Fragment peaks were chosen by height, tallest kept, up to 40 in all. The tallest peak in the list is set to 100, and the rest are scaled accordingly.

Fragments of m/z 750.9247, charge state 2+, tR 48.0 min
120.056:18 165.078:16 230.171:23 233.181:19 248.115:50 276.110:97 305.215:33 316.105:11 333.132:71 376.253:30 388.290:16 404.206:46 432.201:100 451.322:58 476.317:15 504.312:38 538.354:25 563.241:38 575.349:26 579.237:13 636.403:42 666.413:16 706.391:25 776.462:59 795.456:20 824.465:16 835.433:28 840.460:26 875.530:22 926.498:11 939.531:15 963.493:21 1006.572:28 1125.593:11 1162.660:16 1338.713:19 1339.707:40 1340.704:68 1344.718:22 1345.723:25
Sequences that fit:
#1 (tmtpro)-AQAMEQSK(tmtpro): very high
Chemical formula: C51[13C]14H111N13[15N]4O20S
Precursor mass error: +5.7 ppm
Bonds covered: 7 of 7
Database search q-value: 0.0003
Protein match: 3',5'-cyclic-AMP phosphodiesterase 4A (Pde4a, O89084)
Position in protein: 728-735
Species: Mus musculus
Residues whose order the peaks leave open: none
Annotation:
y1+: 451.322
b2+: 504.312
intact tag: 305.215
b1+: 376.253
b5+: 835.433
b3+: 575.349
y2+: 538.354
b4+: 706.391
b6+: 963.493
y4+: 795.456
y3+: 666.413
a2+: 476.317
y5+: 926.498
y7+: 1125.593

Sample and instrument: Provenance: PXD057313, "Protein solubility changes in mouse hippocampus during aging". Material from Mus musculus was analysed. Sample conditions: run type: fraction series; material: hippocampus; fraction: 40. Digested with trypsin. Run on Orbitrap Exploris 480, fragmented with HCD.